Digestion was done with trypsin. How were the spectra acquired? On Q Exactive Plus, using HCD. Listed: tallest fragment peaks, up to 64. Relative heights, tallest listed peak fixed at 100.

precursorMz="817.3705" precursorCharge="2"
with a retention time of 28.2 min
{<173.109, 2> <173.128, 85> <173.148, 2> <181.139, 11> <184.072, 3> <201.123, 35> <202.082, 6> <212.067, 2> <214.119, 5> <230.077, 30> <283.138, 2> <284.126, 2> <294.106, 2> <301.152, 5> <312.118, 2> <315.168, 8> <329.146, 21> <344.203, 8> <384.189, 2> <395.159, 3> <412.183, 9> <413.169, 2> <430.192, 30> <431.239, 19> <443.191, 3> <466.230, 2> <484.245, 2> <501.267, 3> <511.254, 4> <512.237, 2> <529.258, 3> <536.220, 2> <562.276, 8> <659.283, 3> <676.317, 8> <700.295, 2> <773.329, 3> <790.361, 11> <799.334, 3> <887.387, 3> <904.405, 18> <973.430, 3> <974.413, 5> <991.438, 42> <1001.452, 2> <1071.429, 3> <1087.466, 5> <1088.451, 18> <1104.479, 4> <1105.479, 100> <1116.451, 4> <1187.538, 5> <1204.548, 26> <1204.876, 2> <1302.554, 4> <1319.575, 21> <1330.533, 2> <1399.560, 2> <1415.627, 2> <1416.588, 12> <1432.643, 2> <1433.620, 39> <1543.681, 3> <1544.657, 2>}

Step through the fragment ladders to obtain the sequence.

The neutral mass is 1632.726 Da for the 2+ precursor at m/z 817.3705.

y series read C-terminus first; origin at water plus a proton (19.018):
y1 181.139: +162.121 = R(+6.02)
y2 344.203: +163.064 = Y
y3 431.239: +87.036 = S
y4 562.276: +131.037 = M
y5 676.317: +114.041 = N
y6 790.361: +114.044 = N
y7 904.405: +114.044 = N
y8 991.438: +87.033 = S
y9 1105.479: +114.041 = N
y10 1204.548: +99.069 = V
y11 1319.575: +115.027 = D
y12 1433.620: +114.045 = N
Delta mass, final y ion to intact peptide (MH+): 200.11 = a gap, perhaps L/I + S, or T + V

b ions: N-terminus first, starting mass one proton (1.007):
b2 201.123: +200.116 = a gap, perhaps L/I + S, or T + V
b3 315.168: +114.045 = N
b4 430.192: +115.024 = D
b5 529.258: +99.066 = V

From these steps alone: <gap 200.116>NDVNSNNNMSYR(+6).

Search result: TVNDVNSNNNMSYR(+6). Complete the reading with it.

200.116 Da is TV, whose residues add up to 200.116.
The whole peptide comes to 1632.726 Da, against 1632.726 measured.

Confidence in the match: 99%
Fragment matches: y9+ at 1105.479; a2+ at 173.128; y8+ at 991.438; y12+ at 1433.620; b2+ at 201.123; b4+ at 430.192; internal-ND at 230.077; y10+ at 1204.548; internal-VND at 329.146; y11+ at 1319.575; y3+ at 431.239; y9-NH3+ at 1088.451; y7+ at 904.405; y12-NH3+ at 1416.588; y1+ at 181.139; y6+ at 790.361; b4-H2O+ at 412.183; y2+ at 344.203; b3+ at 315.168; y5+ at 676.317; y4+ at 562.276; internal-NS at 202.082; y9-H2O+ at 1087.466; y8-NH3+ at 974.413; internal-VNS at 301.152; internal-VN at 214.119; b5-H2O+ at 511.254; y11-NH3+ at 1302.554; a5+ at 501.267; b5+ at 529.258; internal-NS-H2O at 184.072; y8-H2O+ at 973.430; y6-NH3+ at 773.329; internal-NDVN at 443.191; b5-NH3+ at 512.237; b4-NH3+ at 413.169; internal-VNS-H2O at 283.138